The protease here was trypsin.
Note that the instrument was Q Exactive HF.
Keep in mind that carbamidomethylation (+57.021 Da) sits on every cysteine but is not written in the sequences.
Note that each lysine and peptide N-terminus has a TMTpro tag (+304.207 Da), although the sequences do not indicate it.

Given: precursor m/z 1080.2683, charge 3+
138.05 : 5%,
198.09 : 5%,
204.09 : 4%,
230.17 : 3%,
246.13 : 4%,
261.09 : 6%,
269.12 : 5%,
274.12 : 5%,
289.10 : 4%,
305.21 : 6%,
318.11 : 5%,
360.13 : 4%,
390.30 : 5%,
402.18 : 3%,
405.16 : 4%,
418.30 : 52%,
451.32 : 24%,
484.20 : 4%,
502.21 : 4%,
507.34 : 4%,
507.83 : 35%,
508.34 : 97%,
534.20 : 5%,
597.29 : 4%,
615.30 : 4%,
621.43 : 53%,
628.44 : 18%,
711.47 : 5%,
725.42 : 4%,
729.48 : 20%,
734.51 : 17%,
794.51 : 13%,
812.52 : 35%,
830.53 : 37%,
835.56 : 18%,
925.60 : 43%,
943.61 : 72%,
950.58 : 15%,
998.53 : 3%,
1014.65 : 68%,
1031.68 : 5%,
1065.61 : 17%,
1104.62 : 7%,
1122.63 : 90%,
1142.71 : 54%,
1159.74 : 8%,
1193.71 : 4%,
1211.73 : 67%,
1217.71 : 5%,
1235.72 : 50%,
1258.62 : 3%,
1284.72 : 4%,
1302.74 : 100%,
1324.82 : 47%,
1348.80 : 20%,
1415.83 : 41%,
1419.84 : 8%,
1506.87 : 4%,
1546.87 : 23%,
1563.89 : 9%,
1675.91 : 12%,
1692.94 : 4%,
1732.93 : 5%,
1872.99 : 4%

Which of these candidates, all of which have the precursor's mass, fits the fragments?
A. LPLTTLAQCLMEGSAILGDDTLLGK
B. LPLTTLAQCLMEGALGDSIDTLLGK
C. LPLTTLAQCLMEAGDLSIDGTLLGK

Select A (LPLTTLAQCLMEGSAILGDDTLLGK). Ion types: b and y; matched: 26 for A, 21 for B and 18 for C.

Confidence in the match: 99%
Peak identities: internal CL-CO = 246.13; internal ME = 261.09; internal CL = 274.12; internal QC = 289.10; cleaved tag = 305.21; internal MEG = 318.11; internal AQC = 360.13; a1 = 390.30; internal QCL = 402.18; internal CLM = 405.16; b1 = 418.30; y1 = 451.32; y2 = 508.34; internal CLME = 534.20; y3 = 621.43; b3 = 628.44; b4-H2O = 711.47; b4 = 729.48; y4 = 734.51; b5-H2O = 812.52; b5 = 830.53; y5 = 835.56; b6-H2O = 925.60; b6 = 943.61; y6 = 950.58; b7 = 1014.65; y7 = 1065.61; y8-H2O = 1104.62; y8 = 1122.63; b8 = 1142.71; y9-H2O = 1217.71; y9 = 1235.72; b9-H2O = 1284.72; b9 = 1302.74; y10 = 1348.80; b10 = 1415.83; y11 = 1419.84; y12 = 1506.87; b11 = 1546.87; y13 = 1563.89; b12 = 1675.91; y14 = 1692.94; b13 = 1732.93; b15-H2O = 1872.99